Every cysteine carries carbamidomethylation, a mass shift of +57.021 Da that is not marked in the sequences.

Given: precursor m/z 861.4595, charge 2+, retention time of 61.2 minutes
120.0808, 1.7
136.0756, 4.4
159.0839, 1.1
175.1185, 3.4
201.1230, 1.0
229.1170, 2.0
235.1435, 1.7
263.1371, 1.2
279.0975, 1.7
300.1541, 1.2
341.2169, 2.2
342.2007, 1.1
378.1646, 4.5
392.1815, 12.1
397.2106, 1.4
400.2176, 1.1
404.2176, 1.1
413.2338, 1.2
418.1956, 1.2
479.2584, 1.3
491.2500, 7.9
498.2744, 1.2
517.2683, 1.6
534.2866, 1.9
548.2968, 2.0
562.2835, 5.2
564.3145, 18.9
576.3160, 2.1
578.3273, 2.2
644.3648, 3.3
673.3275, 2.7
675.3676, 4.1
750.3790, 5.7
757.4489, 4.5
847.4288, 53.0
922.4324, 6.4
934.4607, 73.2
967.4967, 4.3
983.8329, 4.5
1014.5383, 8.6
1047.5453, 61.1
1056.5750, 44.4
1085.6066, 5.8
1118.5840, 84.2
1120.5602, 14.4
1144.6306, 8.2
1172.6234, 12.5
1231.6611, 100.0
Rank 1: LDYVLALSPADFLER - 99%
Mass error: +0.5 ppm
Intensity explained: 75%
Backbone bonds with an ion: 10 of 14
Measured neutral mass: 1720.904 Da
Order not fixed by the main ion series: L1-D2, A10-D11, F12-E14
Annotated peaks:
y1: 175.12
y4: 564.31
y6: 750.38
y7: 847.43
y8: 934.46
y9: 1047.55
y10: 1118.58
y11: 1231.66
b2: 229.12
b3: 392.18
b4: 491.25
b6: 675.37
y3-NH3: 400.22
a2: 201.12
int YV-CO: 235.14
int YV: 263.14
int DY: 279.10
int DYV: 378.16
imm F: 120.08
imm Y: 136.08

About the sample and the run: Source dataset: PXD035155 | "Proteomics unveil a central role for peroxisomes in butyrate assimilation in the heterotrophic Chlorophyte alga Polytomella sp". Sampled organism(s): Polytomella sp. SAG 198.80. Conditions of this sample: strain: SAG 198.80; material: cells; medium: HBP medium with butyrate (1 gC/L); time: exponential growth phase. Protein cleavage by trypsin. MS/MS acquired on Q Exactive HF.